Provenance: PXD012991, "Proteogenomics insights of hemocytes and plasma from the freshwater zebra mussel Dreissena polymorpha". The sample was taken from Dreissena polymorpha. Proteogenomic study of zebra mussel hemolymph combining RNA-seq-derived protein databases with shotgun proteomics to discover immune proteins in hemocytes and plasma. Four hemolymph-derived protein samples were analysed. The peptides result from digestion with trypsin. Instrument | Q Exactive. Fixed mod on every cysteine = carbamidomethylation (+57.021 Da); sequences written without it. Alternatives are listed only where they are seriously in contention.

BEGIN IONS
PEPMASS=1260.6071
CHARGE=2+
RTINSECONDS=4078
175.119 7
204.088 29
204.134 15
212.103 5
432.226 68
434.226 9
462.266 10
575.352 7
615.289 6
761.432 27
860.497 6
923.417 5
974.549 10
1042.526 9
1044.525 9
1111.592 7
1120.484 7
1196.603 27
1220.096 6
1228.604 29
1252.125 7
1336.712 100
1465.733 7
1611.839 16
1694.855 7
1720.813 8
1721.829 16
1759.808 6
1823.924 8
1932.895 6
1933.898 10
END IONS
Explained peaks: 175.12 (y1 +R), 462.27 (y4 +SLS), 575.35 (y5 +L), 761.43 (y6 +W), 860.50 (y7 +V), 974.55 (y8 +N), 1111.59 (y9 +H), 1336.71 (y11 +PQ), 1611.84 (y13 +FQ), 1044.53 (y17 2+), 1823.92 (y15-CH4SO), 615.29 (b6-H2O), 1228.60 (precursor-CH4SO 2+)
Ranking:
1. M[Oxidation]PSTTVEM[Oxidation]FQPQHNVWLSLSR (firm)
Precursor mass error: +2.4 ppm
Cleavages seen: 10 of 20
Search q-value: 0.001
Protein match: Uncharacterized protein (DPMN_131114, A0A9D4H414)
Taxon: Dreissena polymorpha